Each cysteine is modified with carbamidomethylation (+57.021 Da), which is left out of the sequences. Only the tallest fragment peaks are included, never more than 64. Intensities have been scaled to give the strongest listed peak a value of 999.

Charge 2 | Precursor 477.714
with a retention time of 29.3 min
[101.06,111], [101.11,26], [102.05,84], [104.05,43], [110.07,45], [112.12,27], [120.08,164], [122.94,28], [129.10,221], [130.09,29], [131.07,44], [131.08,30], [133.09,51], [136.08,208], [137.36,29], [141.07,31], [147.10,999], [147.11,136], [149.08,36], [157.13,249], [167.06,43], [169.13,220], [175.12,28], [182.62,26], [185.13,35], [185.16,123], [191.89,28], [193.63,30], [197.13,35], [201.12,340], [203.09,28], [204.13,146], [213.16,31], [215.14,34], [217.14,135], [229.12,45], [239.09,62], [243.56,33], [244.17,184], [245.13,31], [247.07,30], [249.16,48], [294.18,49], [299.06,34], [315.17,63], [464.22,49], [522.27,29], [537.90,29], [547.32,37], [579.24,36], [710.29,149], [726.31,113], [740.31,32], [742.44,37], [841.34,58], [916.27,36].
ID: VEFDMEGK [secure]
Mods: none | Molecular formula: C41H63N9O15S | Calculated mass: 953.4164 Da | Explained intensity: 30% | Cleavages seen: 5 of 7 | Order not fixed by the main ion series: V1-E2, M5-E6
Fragment matches:
- y_1, 147.11
- y_2, 204.13
- y_4, 464.22
- y_5, 579.24
- y_6, 726.31
- b_2, 229.12
- y_1-H2O, 129.10
- y_1-NH3, 130.09
- y_3-H2O, 315.17
- a_2, 201.12
- Imm-K, 101.11
- Imm-E, 102.05
- Imm-M, 104.05
- Imm-F, 120.08

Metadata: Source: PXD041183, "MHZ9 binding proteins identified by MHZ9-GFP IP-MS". Sample source (organism): Oryza sativa. Experimental condition: material: etiolated seedlings; treatment: ethylene; dose: 10 μL/L; time: 8 h ethylene, 2-day-old seedlings; extract: GFP-Trap immunoprecipitation. Protease: trypsin. The instrument was Q Exactive.